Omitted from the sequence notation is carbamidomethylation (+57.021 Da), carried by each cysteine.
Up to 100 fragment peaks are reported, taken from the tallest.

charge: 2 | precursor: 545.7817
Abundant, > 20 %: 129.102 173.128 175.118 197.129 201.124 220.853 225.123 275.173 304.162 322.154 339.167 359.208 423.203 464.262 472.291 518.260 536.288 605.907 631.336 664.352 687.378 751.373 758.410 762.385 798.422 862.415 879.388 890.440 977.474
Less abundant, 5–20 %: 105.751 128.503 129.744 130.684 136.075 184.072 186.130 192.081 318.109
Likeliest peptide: LSGAMIVDER
ID confidence: near certain
Intensity explained: 38% | Bonds covered: 7 of 9 | Protein: Thiamine-monophosphate kinase (thiL, A0A0D8FYG3) | Protein's organism: Ferrimicrobium acidiphilum | Stretches of unproven order: G3-A4, V7-D8
Matched peaks: {"y1": 175.118, "y2": 304.162, "y4": 518.260, "y5": 631.336, "y6": 762.385, "y8": 890.440, "y9": 977.474, "b2": 201.124, "a2": 173.128}

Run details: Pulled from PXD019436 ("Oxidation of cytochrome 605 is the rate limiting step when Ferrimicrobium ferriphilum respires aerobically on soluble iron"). Sample source (organism): Ferrimicrobium acidiphilum DSM 19497. The sample: strain: DSM 19497; material: cells. The protein sample was treated with trypsin for digestion. The instrument in this experiment was Orbitrap Fusion; ions were fragmented by HCD.